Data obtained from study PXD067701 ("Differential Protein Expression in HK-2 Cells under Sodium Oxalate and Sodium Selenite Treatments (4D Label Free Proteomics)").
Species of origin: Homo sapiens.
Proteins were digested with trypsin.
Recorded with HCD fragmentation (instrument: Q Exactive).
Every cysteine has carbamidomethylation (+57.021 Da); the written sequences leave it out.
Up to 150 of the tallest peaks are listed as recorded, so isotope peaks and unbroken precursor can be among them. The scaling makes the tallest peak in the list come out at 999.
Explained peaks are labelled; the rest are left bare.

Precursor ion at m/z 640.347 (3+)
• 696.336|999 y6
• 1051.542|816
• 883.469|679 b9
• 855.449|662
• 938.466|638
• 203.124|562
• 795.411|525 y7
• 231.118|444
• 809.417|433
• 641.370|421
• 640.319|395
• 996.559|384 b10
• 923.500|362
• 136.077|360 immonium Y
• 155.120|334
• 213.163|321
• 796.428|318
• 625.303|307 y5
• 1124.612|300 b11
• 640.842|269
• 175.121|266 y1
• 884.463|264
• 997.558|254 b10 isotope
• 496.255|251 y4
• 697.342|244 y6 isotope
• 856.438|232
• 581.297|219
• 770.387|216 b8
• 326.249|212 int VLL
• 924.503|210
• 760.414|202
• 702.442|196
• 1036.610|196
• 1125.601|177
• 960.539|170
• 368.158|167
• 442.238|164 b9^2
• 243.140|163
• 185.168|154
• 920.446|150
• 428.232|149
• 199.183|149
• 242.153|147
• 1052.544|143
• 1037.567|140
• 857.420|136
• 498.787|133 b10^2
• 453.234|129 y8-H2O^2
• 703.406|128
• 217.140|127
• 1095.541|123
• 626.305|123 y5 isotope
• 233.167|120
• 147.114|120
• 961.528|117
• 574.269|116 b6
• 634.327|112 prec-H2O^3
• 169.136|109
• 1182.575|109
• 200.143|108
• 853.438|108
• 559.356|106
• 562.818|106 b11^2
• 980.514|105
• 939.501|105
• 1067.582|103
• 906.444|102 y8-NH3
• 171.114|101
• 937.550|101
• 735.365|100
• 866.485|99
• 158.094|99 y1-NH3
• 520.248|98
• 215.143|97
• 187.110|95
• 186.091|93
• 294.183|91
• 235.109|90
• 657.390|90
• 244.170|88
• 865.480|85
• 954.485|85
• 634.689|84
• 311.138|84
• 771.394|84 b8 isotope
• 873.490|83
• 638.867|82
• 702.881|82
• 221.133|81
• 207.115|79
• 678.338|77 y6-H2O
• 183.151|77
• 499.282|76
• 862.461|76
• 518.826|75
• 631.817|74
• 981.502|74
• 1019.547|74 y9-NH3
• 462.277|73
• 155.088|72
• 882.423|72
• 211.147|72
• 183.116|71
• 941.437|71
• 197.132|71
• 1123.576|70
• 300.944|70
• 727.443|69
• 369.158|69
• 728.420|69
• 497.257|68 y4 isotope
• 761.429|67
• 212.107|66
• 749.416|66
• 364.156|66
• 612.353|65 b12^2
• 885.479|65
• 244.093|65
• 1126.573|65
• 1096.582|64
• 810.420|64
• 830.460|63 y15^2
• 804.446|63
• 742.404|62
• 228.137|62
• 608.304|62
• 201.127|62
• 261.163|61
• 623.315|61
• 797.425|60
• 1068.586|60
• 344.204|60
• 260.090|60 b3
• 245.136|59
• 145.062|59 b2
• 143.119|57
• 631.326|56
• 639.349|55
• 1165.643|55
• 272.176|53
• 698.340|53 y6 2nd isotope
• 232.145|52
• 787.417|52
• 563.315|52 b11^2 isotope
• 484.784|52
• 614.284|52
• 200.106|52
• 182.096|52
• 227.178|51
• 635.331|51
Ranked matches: {"SGDSARPVLLQVAESAYR": 0.99}
Monoisotopic mass: 1917.9908 Da; Bonds covered: 11 of 17